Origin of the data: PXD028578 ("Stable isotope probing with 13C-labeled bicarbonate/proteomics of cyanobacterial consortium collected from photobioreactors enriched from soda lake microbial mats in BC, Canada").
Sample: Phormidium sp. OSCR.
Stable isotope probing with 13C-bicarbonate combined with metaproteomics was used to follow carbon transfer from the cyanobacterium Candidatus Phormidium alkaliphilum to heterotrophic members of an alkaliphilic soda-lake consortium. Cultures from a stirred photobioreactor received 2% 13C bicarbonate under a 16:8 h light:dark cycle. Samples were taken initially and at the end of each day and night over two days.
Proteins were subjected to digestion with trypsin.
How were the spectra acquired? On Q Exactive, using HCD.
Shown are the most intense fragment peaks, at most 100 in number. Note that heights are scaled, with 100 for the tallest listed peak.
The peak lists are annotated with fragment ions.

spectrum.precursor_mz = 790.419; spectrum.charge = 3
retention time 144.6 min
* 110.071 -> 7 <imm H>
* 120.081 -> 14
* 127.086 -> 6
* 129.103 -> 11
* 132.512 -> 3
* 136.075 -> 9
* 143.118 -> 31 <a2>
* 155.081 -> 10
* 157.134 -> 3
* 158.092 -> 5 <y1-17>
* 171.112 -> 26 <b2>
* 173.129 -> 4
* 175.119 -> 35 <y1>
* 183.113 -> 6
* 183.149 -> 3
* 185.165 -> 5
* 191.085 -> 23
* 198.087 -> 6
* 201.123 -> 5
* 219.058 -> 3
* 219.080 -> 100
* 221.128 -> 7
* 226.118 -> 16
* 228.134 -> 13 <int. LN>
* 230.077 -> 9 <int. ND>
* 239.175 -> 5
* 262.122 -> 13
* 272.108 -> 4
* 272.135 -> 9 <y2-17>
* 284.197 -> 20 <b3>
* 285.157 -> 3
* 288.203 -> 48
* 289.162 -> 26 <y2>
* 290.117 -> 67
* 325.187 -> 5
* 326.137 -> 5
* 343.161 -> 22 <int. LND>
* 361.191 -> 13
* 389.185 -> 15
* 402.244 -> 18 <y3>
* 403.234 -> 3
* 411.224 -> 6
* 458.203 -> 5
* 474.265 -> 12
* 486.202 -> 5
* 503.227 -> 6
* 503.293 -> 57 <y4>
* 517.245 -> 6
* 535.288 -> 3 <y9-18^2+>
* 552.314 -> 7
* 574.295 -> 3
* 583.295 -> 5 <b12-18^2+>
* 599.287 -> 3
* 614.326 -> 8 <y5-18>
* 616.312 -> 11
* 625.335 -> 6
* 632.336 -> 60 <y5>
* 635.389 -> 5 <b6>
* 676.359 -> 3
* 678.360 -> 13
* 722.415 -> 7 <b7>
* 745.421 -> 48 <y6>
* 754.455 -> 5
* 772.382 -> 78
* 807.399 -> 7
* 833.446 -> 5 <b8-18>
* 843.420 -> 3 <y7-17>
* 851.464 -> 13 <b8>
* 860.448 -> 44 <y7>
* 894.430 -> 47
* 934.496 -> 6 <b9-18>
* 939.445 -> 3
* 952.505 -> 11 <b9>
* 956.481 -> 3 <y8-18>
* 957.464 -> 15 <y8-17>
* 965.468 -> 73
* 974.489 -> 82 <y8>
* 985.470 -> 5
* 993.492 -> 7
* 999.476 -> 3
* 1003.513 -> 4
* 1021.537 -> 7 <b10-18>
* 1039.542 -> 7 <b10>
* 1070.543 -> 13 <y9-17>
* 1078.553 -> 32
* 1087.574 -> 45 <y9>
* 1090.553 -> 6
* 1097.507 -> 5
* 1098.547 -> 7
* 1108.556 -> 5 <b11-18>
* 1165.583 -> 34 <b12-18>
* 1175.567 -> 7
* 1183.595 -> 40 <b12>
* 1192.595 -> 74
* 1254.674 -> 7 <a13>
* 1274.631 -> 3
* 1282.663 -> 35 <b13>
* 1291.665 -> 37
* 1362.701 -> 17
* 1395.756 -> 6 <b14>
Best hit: AVILTHSETSSGVLNDLETINR
How sure: confident
Also possible: none
Modified residues: none
Theoretical neutral mass: 2368.2234 Da
Bond coverage: 17 of 21
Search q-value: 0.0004
Measured neutral mass: 2368.235 Da
Residues whose order the peaks leave open: A1-V2, L4-H6, S11-G12